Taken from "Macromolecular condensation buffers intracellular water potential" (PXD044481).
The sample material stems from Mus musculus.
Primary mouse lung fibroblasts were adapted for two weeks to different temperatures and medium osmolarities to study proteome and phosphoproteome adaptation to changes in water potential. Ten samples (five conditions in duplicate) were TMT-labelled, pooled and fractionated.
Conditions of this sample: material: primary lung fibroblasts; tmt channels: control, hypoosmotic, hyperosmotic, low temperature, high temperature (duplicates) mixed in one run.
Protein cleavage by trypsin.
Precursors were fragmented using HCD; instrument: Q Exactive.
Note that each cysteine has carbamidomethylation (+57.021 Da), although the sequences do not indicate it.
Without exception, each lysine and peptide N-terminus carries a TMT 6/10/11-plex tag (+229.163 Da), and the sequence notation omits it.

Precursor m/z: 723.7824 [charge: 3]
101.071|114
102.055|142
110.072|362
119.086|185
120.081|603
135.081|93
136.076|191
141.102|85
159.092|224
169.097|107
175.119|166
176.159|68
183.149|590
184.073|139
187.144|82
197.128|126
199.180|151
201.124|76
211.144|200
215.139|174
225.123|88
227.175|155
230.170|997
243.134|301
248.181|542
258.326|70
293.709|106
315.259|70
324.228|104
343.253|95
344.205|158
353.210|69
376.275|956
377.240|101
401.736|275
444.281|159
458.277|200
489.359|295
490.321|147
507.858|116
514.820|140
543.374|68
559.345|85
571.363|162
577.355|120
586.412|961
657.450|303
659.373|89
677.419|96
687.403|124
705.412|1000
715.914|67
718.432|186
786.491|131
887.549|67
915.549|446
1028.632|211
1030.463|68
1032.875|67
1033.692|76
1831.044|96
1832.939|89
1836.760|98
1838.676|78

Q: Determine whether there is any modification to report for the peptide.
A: None.

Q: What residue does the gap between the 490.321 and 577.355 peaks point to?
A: They sit 87.034 apart, and that matches serine (S) (residue mass 87.032).

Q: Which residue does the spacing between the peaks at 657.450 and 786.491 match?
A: Gap 129.041: glutamate (E), residue mass 129.043.

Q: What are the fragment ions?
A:
y1 376.275
y2 489.359
y3 586.412
y3^2 293.709
y4 657.450
y5 786.491
b1 377.240
b2 490.321
b3 577.355
b4 705.412
b6 915.549
b7 1028.632
b3-H2O 559.345
b4-H2O 687.403
a4 677.419
a6 887.549
int. AP-CO 141.102
int. AP 169.097
int. PI-CO 183.149
int. IL-CO 199.180
int. LS 201.124
int. PI 211.144
int. LE-CO 215.139
int. LE-H2O 225.123
int. IL 227.175
int. LE 243.134
int. PIL 324.228
immonium Q 101.071
immonium E 102.055
immonium F 120.081
cleaved tag 230.170

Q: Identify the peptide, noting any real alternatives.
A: FLSQPILLELEAPLK (very high)

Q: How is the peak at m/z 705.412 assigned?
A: m/z 705.412 corresponds to b4, i.e. the first 4 residues (FLSQ), charge 1+.

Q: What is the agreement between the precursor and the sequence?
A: The mass error is +1.3 ppm, as the calculated m/z is 723.7815.

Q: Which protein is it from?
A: Serine/threonine-protein phosphatase PP1-alpha catalytic subunit (Ppp1ca, P62137), residues 46 to 60 (other genes whose proteins hold it: 2).

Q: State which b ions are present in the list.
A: b1, b2, b3, b4, b6 and b7.